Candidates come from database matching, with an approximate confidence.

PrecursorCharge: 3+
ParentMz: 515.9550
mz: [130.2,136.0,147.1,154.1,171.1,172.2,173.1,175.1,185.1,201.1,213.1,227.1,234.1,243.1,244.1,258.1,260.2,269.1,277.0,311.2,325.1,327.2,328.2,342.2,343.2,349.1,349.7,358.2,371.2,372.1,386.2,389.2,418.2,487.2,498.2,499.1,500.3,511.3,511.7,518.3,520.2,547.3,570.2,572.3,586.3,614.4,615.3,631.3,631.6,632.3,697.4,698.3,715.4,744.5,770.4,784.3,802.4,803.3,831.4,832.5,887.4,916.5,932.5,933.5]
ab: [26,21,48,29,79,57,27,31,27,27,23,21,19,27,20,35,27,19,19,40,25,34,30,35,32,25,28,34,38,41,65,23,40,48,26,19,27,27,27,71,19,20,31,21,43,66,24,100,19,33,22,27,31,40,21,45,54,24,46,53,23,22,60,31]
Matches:
1. RTQEVTSLLEELK (0.99)
Formula: C66H116N18O24
Mass error: +1.4 ppm
Intensity explained: 41%
Bond coverage: 10 of 12
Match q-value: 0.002
Neutral mass: 1544.843 Da
Peptide ends: one end was not made by the enzyme
Stretches of unproven order: R1-T2, E4-V5
Matched peaks:
147.1: y1
243.1: y2-NH3
258.1: b2
260.2: y2
349.1: b6-H2O++
358.2: a3 or b6++
386.2: b3
389.2: y3
498.2: b4-NH3
500.3: y4-H2O
518.3: y4
614.4: b5
615.3: b5 iso1
631.3: y5
698.3: b6-NH3
715.4: b6
744.5: y6
802.4: b7
803.3: b7 iso1
831.4: y7
932.5: y8
933.5: y8 iso1

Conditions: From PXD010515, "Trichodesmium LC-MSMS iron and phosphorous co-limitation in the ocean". The sample is from Trichodesmium erythraeum IMS101. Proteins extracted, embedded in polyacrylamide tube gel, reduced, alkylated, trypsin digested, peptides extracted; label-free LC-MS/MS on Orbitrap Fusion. Proteins were subjected to digestion with trypsin. Instrument of acquisition: Orbitrap Fusion. Fragment masses are of low resolution, good to about 0.5 m/z.